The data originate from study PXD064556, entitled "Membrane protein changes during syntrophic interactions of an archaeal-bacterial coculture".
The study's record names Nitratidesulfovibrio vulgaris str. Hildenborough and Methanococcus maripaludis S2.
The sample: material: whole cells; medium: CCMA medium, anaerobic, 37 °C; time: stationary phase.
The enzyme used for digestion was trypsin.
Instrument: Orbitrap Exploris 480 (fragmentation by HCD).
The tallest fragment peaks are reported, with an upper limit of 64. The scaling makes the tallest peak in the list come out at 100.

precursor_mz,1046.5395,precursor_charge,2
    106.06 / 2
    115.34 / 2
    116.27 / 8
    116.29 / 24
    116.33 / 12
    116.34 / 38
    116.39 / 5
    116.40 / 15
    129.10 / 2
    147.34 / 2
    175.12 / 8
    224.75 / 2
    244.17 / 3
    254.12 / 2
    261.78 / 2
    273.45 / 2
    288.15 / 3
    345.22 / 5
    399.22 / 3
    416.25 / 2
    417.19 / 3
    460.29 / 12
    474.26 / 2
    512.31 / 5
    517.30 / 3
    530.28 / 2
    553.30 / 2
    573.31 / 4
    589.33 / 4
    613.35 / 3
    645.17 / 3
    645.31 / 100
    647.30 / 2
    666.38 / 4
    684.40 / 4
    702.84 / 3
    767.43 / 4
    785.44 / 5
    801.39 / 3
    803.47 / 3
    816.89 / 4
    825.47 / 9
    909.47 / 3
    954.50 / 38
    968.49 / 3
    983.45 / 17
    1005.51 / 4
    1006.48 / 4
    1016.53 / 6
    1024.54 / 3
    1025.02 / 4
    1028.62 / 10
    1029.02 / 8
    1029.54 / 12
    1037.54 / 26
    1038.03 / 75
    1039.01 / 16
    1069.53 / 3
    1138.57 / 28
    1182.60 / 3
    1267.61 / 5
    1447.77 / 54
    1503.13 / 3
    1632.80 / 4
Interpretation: MRELDHKLDEHVELATR [99%]
Mods: none
Mass error: +5.4 ppm
Explained intensity: 59%
Bonds covered: 12 of 16
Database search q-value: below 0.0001
Taxon: Nitratidesulfovibrio vulgaris
Precursor neutral mass: 2091.064 Da
Order taken from the database: M1-R2, H6-K7, L14-T16
Annotation:
  645.31 b5
  1038.03 parent-NH3++
  1447.77 y12
  954.50 y8
  1138.57 b9
  1037.54 parent-H2O++
  460.29 y4
  825.47 y7
  175.12 y1
  1267.61 b10
  589.33 y5
  816.89 b13++
  1632.80 b13
  1069.53 y9
  288.15 b2
  417.19 b3
  1182.60 y10
  702.84 b11++
  530.28 b4